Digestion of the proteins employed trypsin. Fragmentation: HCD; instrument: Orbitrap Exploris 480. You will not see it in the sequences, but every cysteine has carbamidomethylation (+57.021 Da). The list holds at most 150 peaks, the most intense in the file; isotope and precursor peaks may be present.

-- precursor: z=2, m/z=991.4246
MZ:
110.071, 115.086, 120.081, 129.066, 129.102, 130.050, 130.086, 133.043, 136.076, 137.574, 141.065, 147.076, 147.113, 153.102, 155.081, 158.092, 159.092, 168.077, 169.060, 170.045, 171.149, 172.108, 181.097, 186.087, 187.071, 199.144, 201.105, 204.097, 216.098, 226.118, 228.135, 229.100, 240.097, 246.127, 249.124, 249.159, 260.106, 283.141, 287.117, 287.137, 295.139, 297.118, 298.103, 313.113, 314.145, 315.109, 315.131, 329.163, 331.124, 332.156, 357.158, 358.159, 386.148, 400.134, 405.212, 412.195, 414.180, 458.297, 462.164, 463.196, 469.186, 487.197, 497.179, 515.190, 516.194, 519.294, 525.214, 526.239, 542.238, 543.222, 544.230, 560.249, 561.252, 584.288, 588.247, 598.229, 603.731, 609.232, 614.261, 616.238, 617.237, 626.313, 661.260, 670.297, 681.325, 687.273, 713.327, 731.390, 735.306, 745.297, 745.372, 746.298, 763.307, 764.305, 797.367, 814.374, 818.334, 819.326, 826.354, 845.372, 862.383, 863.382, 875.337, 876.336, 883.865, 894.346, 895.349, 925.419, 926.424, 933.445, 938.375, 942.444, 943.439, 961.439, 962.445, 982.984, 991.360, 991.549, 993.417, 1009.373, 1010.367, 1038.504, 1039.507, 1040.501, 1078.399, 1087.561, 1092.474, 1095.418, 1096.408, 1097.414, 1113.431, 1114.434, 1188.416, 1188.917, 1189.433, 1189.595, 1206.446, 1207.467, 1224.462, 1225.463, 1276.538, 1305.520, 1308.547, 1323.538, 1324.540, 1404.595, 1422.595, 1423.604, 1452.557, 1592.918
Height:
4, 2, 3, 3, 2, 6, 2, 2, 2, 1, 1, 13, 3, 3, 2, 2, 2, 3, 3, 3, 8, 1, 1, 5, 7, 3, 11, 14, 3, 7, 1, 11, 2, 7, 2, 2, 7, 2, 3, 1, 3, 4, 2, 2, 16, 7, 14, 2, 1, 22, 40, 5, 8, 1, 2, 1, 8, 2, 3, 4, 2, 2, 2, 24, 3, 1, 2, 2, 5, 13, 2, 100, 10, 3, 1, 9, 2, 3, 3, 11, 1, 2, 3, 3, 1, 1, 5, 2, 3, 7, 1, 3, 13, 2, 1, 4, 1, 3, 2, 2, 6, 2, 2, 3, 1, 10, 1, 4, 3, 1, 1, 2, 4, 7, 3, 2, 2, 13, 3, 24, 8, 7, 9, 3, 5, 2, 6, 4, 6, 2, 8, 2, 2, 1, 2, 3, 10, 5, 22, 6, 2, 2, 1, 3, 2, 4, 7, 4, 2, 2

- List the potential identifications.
  VVPGCAETFMDSQPMQGQ
Assignment confidence: 0.99

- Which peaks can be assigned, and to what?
  120.081 -> immonium F, 129.066 -> y1-H2O, 130.050 -> y1-NH3, 133.043 -> immonium C(cam), 147.076 -> y1, 171.149 -> a2, 186.087 -> y2-H2O, 187.071 -> y2-NH3, 199.144 -> b2, 204.097 -> y2, 313.113 -> internal-DSQ-H2O, 314.145 -> y3-H2O, 315.109 -> internal-PGC, 315.131 -> y3-NH3, 331.124 -> internal-DSQ, 332.156 -> y3, 357.158 -> internal-QPM, 358.159 -> internal-QPM M+1, 386.148 -> internal-PGCA, 414.180 -> internal-VPGC, 462.164 -> internal-CAET, 463.196 -> y4, 515.190 -> internal-PGCAE, 516.194 -> internal-PGCAE M+1, 543.222 -> y5-NH3, 544.230 -> y5-NH3 M+1, 560.249 -> y5, 561.252 -> y5 M+1, 584.288 -> b6, 616.238 -> internal-PGCAET, 617.237 -> internal-PGCAET M+1, 713.327 -> b7, 814.374 -> b8, 933.445 -> a9, 943.439 -> b9-H2O, 961.439 -> b9, 962.445 -> b9 M+1, 1092.474 -> b10, 1276.538 -> b12-H2O, 1404.595 -> b13-H2O, 1422.595 -> b13, 1423.604 -> b13 M+1

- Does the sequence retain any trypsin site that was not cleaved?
  Missed cleavages: none.

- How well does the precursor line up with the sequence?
  Error -1.7 ppm vs. calculated m/z 991.4263.

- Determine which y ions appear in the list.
  y1, y2, y3, y4 and y5.

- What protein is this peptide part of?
  Cruciferin CRU1 (CRU1, P33525, Brassica napus), residues 109 to 126; number of other genes with the same peptide: 6.